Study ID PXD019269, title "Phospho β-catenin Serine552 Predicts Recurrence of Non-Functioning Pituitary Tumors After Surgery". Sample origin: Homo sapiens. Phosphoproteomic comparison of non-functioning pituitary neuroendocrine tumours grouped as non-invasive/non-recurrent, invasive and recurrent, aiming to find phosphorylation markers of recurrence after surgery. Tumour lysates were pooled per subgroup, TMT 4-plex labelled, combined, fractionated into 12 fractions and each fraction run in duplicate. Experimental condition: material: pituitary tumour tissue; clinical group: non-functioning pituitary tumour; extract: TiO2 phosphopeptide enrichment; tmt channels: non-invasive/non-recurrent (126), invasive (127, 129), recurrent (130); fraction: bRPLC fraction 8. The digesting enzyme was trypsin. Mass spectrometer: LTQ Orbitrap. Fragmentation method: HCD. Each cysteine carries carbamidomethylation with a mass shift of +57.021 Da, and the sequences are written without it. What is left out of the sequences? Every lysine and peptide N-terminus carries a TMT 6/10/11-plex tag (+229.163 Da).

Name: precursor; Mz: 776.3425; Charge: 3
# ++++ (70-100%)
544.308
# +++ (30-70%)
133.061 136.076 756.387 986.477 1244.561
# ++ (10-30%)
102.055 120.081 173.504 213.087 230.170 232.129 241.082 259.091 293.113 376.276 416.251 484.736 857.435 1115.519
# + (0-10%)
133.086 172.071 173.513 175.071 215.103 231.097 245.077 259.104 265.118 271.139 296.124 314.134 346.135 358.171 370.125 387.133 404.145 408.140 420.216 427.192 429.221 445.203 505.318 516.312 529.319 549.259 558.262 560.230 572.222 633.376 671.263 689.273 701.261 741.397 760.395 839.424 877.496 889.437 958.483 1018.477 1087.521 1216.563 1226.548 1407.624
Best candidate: WQPDTEEEYEDSSGNVVN
Reliability: 99%
Elemental formula: C96[13C]4H144N23[15N]O40 | Theoretical neutral mass: 2326.0076 Da | Backbone bonds with an ion: 10 of 17 | Protein: Splicing factor 3A subunit 3 (SF3A3, Q12874) | Residues: 471-488 | Taxon: Homo sapiens | Precursor neutral mass: 2326.006 Da | Order not fixed by the main ion series: P3-D4, E10-V16
Fragment assignments: 544.31 = b2, 133.06 = y1, 1244.56 = b8, 136.08 = imm. Y, 986.48 = b6, 756.39 = b4, 1115.52 = b7, 857.44 = b5, 102.06 = imm. E, 232.13 = y2, 259.09 = internal-EE, 416.25 = b1, 230.17 = cleaved tag, 241.08 = internal-EE-H2O, 213.09 = internal-PD, 293.11 = internal-EY, 215.10 = y2-NH3, 408.14 = internal-YED, 839.42 = b5-H2O, 231.10 = internal-TE, 1407.62 = b9, 259.10 = internal-SGN, 516.31 = a2, 296.12 = internal-PDT-H2O, 1087.52 = a7, 1216.56 = a8, 172.07 = internal-GN, 358.17 = internal-SGNV, 958.48 = a6, 271.14 = internal-GNV, 265.12 = internal-EY-CO, 701.26 = internal-PDTEEE, 245.08 = internal-ED, 314.13 = internal-PDT, 1226.55 = b8-H2O, 346.14 = internal-SSGN, 175.07 = internal-SS, 572.22 = internal-PDTEE